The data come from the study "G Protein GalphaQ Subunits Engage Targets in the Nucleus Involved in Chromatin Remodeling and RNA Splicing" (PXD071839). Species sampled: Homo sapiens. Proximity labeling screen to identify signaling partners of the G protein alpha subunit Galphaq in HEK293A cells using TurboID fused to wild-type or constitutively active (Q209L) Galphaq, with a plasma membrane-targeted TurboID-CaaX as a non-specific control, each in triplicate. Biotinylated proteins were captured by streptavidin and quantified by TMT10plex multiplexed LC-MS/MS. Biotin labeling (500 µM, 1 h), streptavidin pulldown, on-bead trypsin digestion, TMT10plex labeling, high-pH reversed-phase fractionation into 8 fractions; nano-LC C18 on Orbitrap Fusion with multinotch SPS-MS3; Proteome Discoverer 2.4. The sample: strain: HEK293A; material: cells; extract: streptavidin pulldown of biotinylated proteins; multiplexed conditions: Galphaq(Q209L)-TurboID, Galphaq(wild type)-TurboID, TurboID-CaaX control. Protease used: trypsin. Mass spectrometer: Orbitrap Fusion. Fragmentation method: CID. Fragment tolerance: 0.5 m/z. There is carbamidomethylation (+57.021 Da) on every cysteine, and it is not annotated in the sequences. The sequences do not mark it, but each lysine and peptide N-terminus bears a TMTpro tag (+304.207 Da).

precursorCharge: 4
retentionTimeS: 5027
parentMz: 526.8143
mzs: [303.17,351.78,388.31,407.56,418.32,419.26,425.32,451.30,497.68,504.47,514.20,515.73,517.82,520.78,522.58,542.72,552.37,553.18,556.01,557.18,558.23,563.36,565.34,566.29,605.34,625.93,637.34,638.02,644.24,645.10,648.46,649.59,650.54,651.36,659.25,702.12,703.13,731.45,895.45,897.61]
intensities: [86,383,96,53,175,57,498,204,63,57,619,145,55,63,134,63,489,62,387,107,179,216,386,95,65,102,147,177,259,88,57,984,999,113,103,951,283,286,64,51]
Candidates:
1. IPYKYEHNK (high, 99%)
Theoretical neutral mass: 2103.2298 Da
Mass error: -0.8 ppm
Intensity explained: 56%
Bonds covered: 6 of 8
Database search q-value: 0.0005
From protein: Guanine nucleotide-binding protein G(q) subunit alpha (GNAQ, P50148)
Protein positions: 99-107
Annotated peaks:
351.78,y3++
418.32,b1
419.26,b1 iso1
451.30,y1
497.68,y5++
514.20,b7+++
522.58,precursor-H2O++++
552.37,b8+++
556.01,b4++
563.36,y8+++
565.34,y2
566.29,y2 iso1
637.34,b5++
650.54,a3
702.12,b6++